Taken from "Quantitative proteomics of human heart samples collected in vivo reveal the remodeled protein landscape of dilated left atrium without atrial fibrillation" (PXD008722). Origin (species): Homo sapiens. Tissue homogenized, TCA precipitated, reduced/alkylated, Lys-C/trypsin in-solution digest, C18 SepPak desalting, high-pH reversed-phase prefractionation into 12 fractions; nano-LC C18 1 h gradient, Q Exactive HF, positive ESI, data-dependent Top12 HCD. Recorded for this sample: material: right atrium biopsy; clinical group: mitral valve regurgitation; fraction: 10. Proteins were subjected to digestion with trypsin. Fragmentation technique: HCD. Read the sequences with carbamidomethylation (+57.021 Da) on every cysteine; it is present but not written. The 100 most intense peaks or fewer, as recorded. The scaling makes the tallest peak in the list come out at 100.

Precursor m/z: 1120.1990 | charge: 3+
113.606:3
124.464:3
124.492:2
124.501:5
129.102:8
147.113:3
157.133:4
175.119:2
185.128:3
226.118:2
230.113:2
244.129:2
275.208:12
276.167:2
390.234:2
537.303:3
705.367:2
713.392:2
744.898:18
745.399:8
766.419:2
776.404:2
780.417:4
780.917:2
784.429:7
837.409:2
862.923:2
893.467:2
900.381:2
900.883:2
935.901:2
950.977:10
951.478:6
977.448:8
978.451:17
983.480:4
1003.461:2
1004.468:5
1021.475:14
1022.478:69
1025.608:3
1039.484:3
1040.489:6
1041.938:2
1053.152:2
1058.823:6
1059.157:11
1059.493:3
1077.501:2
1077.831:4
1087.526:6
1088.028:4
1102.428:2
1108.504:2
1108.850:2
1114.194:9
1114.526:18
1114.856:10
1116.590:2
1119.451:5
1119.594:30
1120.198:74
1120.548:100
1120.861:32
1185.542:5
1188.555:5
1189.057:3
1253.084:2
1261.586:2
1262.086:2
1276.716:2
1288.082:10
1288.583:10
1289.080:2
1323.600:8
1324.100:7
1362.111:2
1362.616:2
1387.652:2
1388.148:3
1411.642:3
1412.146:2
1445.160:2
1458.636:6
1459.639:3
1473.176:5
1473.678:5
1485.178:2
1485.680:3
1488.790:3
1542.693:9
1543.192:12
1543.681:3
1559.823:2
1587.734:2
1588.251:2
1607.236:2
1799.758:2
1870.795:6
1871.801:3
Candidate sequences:
  AITQGNKAPARPAPDAPEDTGDSDEW(+31.99)VFDKK (probable, 90%)
Mods: dioxidation on W26; Calculated monoisotopic mass: 3357.5749 Da; Precursor mass error: +0.1 ppm; Share of listed intensity explained: 53%; Backbone bonds with an ion: 18 of 30; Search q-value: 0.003; Protein match: Myosin-binding protein C, cardiac-type (MYBPC3, Q14896); Location: 686-716; Residues the ladder does not order: A1-I2, T3-Q4, G5-N6, P9-A13, P14-D15, P17-E18, T20-D22, S23-D24
Labelled peaks:
147.113  y1+
275.208  y2+
390.234  y3+
537.303  y4+
983.480  y7+
1185.542  y9+
1458.636  y12+
1799.758  y15+
900.381  y15++
1870.795  y16+
935.901  y16++
1041.938  y18++
1288.082  y23++
1323.600  y24++
1387.652  y25++
1473.176  y27++
1587.734  y29++
1058.823  y29+++
185.128  b2+
713.392  b7+
784.429  b8+
1276.716  b13+
1488.790  b15+
744.898  b15++
1559.823  b16+
780.417  b16++
893.467  b18++
950.977  b19++
1087.526  b22++
1188.555  b24++
1253.084  b25++
1362.111  b26++
1411.642  b27++
1485.178  b28++
1542.693  b29++
129.102  y1-H2O+
837.409  y6-NH3+
766.419  b8-H2O+
157.133  a2+
1114.194  prec-H2O+++
1120.198  prec+++
230.113  internal TQ
244.129  internal DK
745.399  b15++ isotope
780.917  b16++ isotope
900.883  y15++ isotope
951.478  b19++ isotope
1059.157  y29+++ isotope
1059.493  y29+++ 2nd isotope
1088.028  b22++ isotope
1114.526  prec-H2O+++ isotope
1114.856  prec-H2O+++ 2nd isotope
1189.057  b24++ isotope
1288.583  y23++ isotope
1289.080  y23++ 2nd isotope
1324.100  y24++ isotope
1362.616  b26++ isotope
1388.148  y25++ isotope
1412.146  b27++ isotope
1459.639  y12+ isotope
1473.678  y27++ isotope
1485.680  b28++ isotope
1543.192  b29++ isotope
1543.681  b29++ 2nd isotope
1871.801  y16+ isotope